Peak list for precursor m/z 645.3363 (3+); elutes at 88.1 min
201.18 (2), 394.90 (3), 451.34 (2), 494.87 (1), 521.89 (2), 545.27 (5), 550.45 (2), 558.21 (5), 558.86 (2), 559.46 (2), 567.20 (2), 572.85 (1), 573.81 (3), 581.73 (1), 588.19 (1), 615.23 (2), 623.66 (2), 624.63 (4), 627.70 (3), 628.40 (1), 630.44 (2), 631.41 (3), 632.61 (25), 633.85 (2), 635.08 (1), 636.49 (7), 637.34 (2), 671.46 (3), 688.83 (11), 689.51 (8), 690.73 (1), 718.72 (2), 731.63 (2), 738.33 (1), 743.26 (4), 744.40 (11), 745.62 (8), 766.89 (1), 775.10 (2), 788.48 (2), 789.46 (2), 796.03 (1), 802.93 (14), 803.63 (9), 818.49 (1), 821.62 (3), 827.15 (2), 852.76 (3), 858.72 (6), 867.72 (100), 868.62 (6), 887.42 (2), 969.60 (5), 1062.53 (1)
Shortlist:
1) SLEDLIFQSLPENASHK(+6.02) (confidence 99%)
Chemical formula: C79[13C]6H134N22O29 | Calculated monoisotopic mass: 1932.9888 Da | Mass error: -0.9 ppm | Matched intensity: 60% | Bonds covered: 5 of 16 | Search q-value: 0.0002 | Protein match: Arginyl-tRNA--protein transferase 1 (Ate1, Q9Z2A5) | Location: 251-267 | Species: Mus musculus | Stretches of unproven order: S1-L2, D4-L5, F7-L10, P11-K17
Marked peaks: 867.72 y15^2, 632.61 y11^2, 802.93 y14^2, 688.83 y12^2, 858.72 y15-18^2, 545.27 y5-17, 558.21 b5, 394.90 y7^2, 573.81 b10^2, 671.46 b6, 788.48 y7, 201.18 b2

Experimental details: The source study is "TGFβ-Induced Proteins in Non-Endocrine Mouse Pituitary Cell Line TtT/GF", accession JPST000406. Sample from Mus musculus. The digestion used trypsin. Instrument used: LTQ Orbitrap. Low-resolution MS/MS; allow 0.5 m/z on fragment masses.